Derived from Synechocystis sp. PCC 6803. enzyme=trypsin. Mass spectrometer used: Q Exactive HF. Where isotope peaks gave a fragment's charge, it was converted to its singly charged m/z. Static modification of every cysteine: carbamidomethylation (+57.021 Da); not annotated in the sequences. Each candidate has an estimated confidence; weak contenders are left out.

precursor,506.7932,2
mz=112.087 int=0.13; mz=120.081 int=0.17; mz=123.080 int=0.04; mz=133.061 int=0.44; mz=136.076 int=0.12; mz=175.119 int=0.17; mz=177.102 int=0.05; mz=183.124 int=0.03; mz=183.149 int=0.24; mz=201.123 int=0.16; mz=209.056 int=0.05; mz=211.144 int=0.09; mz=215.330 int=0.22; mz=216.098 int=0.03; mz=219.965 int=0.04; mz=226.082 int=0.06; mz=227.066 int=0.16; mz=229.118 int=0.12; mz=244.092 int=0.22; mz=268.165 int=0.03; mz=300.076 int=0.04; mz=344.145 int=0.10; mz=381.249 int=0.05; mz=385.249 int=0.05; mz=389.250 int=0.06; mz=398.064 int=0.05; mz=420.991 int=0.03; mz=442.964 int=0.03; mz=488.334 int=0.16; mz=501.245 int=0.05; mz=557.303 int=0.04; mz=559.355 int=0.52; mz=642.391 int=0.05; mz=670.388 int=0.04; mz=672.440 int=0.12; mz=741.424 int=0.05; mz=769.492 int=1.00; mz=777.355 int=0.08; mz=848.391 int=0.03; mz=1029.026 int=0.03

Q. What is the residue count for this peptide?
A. 9 residues.

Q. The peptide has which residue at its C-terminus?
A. Arginine, i.e. R.

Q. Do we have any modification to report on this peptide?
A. Negative.

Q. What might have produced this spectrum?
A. DQPLGILTR, probability 99%

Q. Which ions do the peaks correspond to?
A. 769.49 [y7], 559.36 [y5], 183.15 [int PL-CO], 244.09 [b2], 175.12 [y1], 227.07 [b2-NH3], 112.09 [Imm-R-NH3], 672.44 [y6], 211.14 [int PL], 389.25 [y3], 226.08 [b2-H2O], 385.25 [y7²⁺], 381.25 [int PLGI], 216.10 [a2], 268.17 [int PLG]

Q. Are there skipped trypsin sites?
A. None.

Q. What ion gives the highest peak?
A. The m/z 769.492 peak is y7, meaning the last 7 residues (PLGILTR), charge 1+.

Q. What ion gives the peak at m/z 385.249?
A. It is y7²⁺ at m/z 385.249: the last 7 residues (PLGILTR), charge 2+.